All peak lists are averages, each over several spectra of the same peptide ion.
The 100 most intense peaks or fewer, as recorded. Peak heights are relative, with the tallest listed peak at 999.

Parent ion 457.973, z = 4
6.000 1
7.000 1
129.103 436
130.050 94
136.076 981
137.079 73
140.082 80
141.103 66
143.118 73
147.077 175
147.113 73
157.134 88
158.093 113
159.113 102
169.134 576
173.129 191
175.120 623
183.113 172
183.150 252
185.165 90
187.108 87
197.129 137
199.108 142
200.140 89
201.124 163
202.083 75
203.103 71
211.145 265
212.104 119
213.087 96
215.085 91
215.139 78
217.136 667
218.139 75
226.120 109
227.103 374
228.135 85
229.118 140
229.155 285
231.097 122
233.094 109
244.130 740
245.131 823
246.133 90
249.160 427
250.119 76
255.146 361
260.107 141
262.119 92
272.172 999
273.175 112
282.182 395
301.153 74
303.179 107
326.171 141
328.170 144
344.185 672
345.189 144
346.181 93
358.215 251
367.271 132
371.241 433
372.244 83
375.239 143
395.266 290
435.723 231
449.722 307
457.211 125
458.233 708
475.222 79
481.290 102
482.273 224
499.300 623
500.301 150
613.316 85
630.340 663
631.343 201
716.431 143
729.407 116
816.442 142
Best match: LMTEFNYNSVMQVPR
Est. probability: 0.99
Other contenders: n/a
PTMs: none | Molecular formula: C80H125N21O24S2 | Monoisotopic mass: 1827.8648 Da | Intensity explained: 54% | Bonds covered: 10 of 14 | Protein: Large ribosomal subunit protein uL5 (rplE, P62399) | Protein positions: 16-30 | Protein's organism: Escherichia coli | Residues the ladder does not order: L1-M2, F5-N8
Assignments: y2 272.172 | imm Y 136.076 | b2 245.131 | a2 217.136 | y5 630.340 | y1 175.120 | y4 499.300 | internal-VP-CO 169.134 | y3 371.241 | y2-NH3 255.146 | y4-NH3 482.273 | y5 isotope 631.343 | y4 isotope 500.301 | b3-H2O 328.170 | y7 816.442 | internal-MQ 260.107 | internal-VP 197.129 | internal-TE 231.097 | y6 729.407 | y1-NH3 158.093 | y2 isotope 273.175 | internal-MT 233.094 | internal-SV-CO 159.113 | y4-H2O 481.290 | internal-TE-H2O 213.087 | b3 346.181 | internal-FN 262.119 | internal-MT-H2O 215.085 | b2 isotope 246.133 | internal-QV-CO 200.140 | internal-SV 187.108 | internal-QV 228.135 | y5-NH3 613.316 | y3 isotope 372.244 | b4 475.222 | internal-NS 202.083 | a2 isotope 218.139 | internal-NSV 301.153 | imm Y isotope 137.079 | internal-TE-CO 203.103

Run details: The sample is from Escherichia coli. Peptides were fragmented with HCD.